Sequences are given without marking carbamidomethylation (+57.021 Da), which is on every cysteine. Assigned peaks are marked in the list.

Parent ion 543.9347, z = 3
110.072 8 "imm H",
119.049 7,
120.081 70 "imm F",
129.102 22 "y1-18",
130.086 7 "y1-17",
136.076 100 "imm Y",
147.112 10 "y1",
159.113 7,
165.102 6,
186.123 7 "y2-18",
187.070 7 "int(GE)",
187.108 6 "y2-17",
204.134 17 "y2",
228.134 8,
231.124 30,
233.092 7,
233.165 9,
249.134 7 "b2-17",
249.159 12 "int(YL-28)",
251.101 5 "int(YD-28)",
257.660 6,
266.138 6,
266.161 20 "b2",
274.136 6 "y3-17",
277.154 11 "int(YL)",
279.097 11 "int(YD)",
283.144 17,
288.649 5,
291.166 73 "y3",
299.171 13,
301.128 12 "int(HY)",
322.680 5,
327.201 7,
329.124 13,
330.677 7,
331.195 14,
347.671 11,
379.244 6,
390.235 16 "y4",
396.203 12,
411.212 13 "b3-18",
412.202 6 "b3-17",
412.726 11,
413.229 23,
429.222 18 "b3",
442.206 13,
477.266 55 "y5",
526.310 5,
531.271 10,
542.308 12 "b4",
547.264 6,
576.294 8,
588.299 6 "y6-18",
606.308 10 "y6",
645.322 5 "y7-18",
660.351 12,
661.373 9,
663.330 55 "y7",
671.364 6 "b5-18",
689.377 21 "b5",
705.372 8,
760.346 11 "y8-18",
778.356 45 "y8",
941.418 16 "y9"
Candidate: KHYLFYDGESVSGK, 99%
Calculated monoisotopic mass: 1628.7835 Da; Precursor error: -0.7 ppm; Matched intensity: 70%; Bonds covered: 12 of 13; Protein match: Vacuolar protein sorting-associated protein 26A (VPS26A, O75436); Residues whose order the peaks leave open: K1-H2

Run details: The sample under study is from Homo sapiens. Method used for fragmentation: HCD.